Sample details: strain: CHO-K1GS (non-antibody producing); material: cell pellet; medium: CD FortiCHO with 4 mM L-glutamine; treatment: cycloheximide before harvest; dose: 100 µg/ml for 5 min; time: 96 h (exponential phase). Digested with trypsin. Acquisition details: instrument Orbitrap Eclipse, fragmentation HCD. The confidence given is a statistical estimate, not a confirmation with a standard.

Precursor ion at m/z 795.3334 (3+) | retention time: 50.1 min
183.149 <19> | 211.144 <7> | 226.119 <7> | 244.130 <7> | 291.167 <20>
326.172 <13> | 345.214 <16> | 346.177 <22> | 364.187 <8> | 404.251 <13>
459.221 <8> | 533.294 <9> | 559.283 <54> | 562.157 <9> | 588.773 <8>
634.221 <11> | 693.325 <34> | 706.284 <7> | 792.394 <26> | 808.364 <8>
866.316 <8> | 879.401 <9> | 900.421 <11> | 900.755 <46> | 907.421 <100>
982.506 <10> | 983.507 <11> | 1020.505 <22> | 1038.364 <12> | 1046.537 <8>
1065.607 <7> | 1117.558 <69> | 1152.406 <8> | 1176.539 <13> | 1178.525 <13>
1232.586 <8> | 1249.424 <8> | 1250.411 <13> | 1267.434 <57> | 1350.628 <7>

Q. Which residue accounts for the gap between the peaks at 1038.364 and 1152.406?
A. The difference is 114.042, which corresponds to asparagine (N), residue mass 114.043.

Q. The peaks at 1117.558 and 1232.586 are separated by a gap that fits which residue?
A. The distance between the peaks is 115.028, which fits the residue mass of aspartate (D), 115.027.

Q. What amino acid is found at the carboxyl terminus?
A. K (lysine).

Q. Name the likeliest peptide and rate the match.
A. DKNTSC[Carbamidomethyl]C[Carbamidomethyl]GDNDPIDVC[Carbamidomethyl]EIGSK [firm, 99%]

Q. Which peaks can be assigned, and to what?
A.
mz,ion
183.149,int PI-CO
211.144,int PI
226.119,b2-H2O
244.130,b2
291.167,y3
326.172,int DPI
404.251,y4
459.221,b4
533.294,y5
559.283,y10(2+)
634.221,b11(2+)
693.325,y6
706.284,b6
792.394,y7
866.316,b7
907.421,y8
1020.505,y9
1038.364,b9
1117.558,y10
1152.406,b10
1232.586,y11
1249.424,b11-H2O
1250.411,b11-NH3
1267.434,b11

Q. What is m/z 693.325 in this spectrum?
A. The ion y6 accounts for m/z 693.325: the last 6 residues (CEIGSK), charge 1+.

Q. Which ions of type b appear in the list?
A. b2, b4, b6, b7, b9, b10 and b11.